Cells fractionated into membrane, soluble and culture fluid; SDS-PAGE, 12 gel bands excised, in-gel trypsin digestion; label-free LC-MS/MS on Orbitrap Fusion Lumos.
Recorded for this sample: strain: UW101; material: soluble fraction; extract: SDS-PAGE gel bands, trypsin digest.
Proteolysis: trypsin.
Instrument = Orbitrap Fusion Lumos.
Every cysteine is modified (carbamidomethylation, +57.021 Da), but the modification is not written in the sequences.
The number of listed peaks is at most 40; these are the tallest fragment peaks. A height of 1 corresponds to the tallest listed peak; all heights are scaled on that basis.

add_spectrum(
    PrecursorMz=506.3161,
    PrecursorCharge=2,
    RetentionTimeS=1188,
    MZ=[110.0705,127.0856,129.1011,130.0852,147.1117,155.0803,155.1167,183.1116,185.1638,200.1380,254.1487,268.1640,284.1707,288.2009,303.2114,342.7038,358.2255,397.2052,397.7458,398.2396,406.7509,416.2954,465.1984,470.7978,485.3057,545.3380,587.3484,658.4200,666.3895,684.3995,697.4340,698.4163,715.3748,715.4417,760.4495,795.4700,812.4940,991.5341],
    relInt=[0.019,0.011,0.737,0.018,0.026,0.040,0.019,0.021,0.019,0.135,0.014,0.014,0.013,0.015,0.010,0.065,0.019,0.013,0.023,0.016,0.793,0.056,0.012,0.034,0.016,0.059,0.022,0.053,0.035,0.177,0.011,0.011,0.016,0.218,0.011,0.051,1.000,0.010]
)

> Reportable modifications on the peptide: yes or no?
No.

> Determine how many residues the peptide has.
Its length is 9 residues.

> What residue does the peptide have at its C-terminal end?
Residue: lysine (K).

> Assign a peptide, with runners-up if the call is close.
AKPGLELRK
ID confidence: 99%

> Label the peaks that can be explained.
812.4940 is y7, 406.7509 is y7^2+, 129.1011 is y1-H2O, 715.4417 is y6, 200.1380 is b2, 545.3380 is y4, 416.2954 is y3, 658.4200 is y5, 795.4700 is y7-NH3, 155.0803 is int(PG), 666.3895 is int(PGLELR), 470.7978 is y8^2+, 147.1117 is y1, 397.7458 is y7-H2O^2+, 183.1116 is b2-NH3, 358.2255 is y6^2+, 130.0852 is y1-NH3, 398.2396 is y7-NH3^2+, 268.1640 is int(PGL), 397.2052 is int(PGLE), 697.4340 is y6-H2O, 127.0856 is int(PG-CO), 698.4163 is y6-NH3, 303.2114 is y2

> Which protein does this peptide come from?
DUF4861 domain-containing protein (Fjoh_3122, A5FF84), residues 79 to 87.

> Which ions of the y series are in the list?
y1, y2, y3, y4, y5, y6, y7 and y8.

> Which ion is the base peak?
m/z 812.4940: y7, the last 7 residues (PGLELRK), charge 1+.

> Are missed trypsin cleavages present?
The chain stayed uncut after R8, which makes 1.